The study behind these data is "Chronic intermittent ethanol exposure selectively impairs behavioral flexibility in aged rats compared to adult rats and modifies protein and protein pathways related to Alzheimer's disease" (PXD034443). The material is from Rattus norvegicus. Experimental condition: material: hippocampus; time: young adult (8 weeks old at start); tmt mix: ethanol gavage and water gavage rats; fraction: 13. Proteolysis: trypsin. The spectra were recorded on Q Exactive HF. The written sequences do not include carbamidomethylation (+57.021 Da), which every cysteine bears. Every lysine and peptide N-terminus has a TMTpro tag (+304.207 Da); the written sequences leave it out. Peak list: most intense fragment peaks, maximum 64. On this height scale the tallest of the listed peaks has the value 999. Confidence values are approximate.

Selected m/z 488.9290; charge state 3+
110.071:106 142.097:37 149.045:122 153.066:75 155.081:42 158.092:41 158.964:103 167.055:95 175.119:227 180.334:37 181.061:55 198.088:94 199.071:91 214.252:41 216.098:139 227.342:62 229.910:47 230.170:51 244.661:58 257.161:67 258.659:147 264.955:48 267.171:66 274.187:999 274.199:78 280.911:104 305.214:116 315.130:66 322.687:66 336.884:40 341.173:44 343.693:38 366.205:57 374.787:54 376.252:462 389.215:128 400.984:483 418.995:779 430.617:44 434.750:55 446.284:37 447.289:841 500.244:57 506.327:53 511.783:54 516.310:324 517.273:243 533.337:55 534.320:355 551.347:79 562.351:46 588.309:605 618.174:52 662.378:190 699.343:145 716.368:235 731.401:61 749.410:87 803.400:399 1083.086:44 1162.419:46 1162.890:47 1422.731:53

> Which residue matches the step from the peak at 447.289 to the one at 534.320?
The two peaks differ by 87.031; this matches serine (S), residue mass 87.032.

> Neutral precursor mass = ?
1463.765 Da. Working: subtract the proton mass 1.00728 from the m/z, then multiply by 3.

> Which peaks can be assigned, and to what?
y_2 274.19, b_2 447.29, y_5 588.31, b_1 376.25, y_7 803.40, b_3 534.32, b_3-H2O 516.31, y_4 517.27, y_6 716.37, y_1 175.12, b_4 662.38, y_6-NH3 699.34, internal SQ 216.10, y_3 389.22, intact tag 305.21, internal SQ-H2O 198.09, b_5 749.41, y_2-NH3 257.16, internal AQD 315.13, b_5-H2O 731.40, y_4-NH3 500.24, a_3 506.33, y_1-NH3 158.09

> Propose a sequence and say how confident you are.
AASQSQAQDVR
Match confidence: almost certain

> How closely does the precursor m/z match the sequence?
Taking 488.9290 as the calculated m/z, the error equals -0.1 ppm.

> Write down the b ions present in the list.
b1, b2, b3, b4 and b5.

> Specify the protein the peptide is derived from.
Isocitrate dehydrogenase [NAD] subunit beta, mitochondrial (Idh3B, Q68FX0), residues 34 to 44.

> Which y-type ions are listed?
y1, y2, y3, y4, y5, y6 and y7.